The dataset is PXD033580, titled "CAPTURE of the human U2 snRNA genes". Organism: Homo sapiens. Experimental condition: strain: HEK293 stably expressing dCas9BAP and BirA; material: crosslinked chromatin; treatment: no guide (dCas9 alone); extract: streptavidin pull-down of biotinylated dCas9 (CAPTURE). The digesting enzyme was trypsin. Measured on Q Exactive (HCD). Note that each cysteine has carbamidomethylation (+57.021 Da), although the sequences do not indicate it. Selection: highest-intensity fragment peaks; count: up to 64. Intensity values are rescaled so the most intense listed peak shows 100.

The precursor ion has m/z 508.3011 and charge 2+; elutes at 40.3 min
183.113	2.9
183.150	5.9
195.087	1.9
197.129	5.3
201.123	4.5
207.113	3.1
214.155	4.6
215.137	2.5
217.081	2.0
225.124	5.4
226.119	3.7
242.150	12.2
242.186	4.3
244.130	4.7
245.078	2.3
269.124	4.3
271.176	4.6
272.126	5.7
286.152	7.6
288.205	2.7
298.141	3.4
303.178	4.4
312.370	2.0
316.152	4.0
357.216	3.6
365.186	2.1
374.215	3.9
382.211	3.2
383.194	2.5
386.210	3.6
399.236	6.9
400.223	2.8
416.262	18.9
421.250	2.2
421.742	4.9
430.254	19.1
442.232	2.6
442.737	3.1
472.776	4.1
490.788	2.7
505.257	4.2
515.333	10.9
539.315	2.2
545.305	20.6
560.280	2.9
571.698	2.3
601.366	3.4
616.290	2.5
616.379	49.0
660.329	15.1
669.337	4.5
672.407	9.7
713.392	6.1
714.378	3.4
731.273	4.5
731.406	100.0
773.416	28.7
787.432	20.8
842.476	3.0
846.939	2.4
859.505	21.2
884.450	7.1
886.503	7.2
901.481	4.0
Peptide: (+43.01)-IKDTVLQR - 85%
Formula: C43H78N14O14; Theoretical neutral mass: 1014.5822 Da; Error: +5.4 ppm; Source protein: Trifunctional purine biosynthetic protein adenosine-3 (GART, P22102); Residues: 250-257; Organism: Homo sapiens; Neutral mass: 1014.588 Da
Interpreted peaks: 183.113 = int(TV-H2O) | 201.123 = int(TV) | 214.155 = int(LQ-CO) | 217.081 = int(DT) | 242.150 = int(LQ) | 244.130 = int(KD) | 286.152 = y2-NH3 | 298.141 = int(DTV-H2O) | 303.178 = y2 | 316.152 = int(DTV) | 357.216 = b6++ | 382.211 = b3-H2O | 383.194 = b3-NH3 | 399.236 = y3-NH3 | 400.223 = b3 | 416.262 = y3 | 421.250 = b7++ | 421.742 = y7-NH3++ | 430.254 = y7++ | 515.333 = y4 | 616.379 = y5 | 713.392 = y6-H2O | 714.378 = y6-NH3 | 731.406 = y6 | 842.476 = y7-NH3 | 859.505 = y7